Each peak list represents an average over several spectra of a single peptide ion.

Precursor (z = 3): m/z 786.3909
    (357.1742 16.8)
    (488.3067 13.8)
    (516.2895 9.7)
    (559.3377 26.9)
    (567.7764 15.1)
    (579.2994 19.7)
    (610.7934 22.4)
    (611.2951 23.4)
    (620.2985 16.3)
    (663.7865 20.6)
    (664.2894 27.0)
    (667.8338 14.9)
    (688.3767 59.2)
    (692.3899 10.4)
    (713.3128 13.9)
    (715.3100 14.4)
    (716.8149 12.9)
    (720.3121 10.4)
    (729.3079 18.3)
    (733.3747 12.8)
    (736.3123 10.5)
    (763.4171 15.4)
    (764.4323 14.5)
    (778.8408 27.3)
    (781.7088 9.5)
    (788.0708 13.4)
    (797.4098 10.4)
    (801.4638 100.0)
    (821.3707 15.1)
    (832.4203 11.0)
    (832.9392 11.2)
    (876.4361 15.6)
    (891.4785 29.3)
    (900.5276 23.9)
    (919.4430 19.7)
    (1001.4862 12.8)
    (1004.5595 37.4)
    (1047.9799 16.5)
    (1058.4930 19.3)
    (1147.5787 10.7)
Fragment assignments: b4 (357.1742), y4 (488.3067), y9++ (516.2895), y5 (559.3377), b12++ (663.7865), b12++ 13C (664.2894), y6 (688.3767), b13-H2O++ (720.3121), b13++ (729.3079), b14++ (778.8408), y7 (801.4638), y8 (900.5276), y16++ (919.4430), y18++ (1058.4930)
Best candidate: GALDYSDFKDVDMVIEAVIEK
Conf.: highly likely
Modified residues: none
Molecular formula: C105H165N23O36S
Explained intensity: 49%
Bond coverage: 9 of 20

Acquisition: Sample source (organism): Zea mays. MS2 fragmentation method: CID.